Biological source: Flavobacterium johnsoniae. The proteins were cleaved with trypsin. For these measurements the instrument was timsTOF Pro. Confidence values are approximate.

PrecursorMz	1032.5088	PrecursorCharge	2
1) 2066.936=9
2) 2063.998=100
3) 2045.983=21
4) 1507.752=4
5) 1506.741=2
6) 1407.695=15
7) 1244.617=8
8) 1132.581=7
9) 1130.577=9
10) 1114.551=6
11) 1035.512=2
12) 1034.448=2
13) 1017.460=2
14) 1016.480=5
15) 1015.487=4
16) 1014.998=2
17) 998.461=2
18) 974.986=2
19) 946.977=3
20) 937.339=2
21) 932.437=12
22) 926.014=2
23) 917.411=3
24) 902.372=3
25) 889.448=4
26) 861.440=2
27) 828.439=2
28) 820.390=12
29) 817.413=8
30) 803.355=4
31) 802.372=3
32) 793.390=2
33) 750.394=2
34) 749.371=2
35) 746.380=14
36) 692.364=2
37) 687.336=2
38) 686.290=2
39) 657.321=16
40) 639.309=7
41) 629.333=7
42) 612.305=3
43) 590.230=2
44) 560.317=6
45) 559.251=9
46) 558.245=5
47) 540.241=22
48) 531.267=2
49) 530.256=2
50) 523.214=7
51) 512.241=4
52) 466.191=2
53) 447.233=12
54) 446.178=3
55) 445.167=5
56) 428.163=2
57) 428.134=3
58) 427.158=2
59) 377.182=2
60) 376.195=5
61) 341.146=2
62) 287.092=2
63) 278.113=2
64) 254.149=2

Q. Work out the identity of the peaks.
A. 376.195 y(3), 447.233 y(4), 560.317 y(5), 746.380 y(7), 817.413 y(8), 932.437 y(9), 1130.577 y(11), 1244.617 y(12), 1407.695 y(13), 1506.741 y(14), 889.448 y(17)^2+, 974.986 y(19)^2+, 445.167 b(5), 558.245 b(6), 657.321 b(7), 820.390 b(8), 1132.581 b(11), 427.158 b(5)-H2O, 428.134 b(5)-NH3, 540.241 b(6)-H2O, 639.309 b(7)-H2O, 802.372 b(8)-H2O, 803.355 b(8)-NH3, 917.411 b(9)-NH3, 1015.487 b(10)-H2O, 1016.480 b(10)-NH3, 1114.551 b(11)-H2O, 530.256 a(6), 2063.998 precursor, 278.113 internal YN, 377.182 internal VYN

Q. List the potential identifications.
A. DGNGTIVYNVVDAGEIASNR, secure, 99%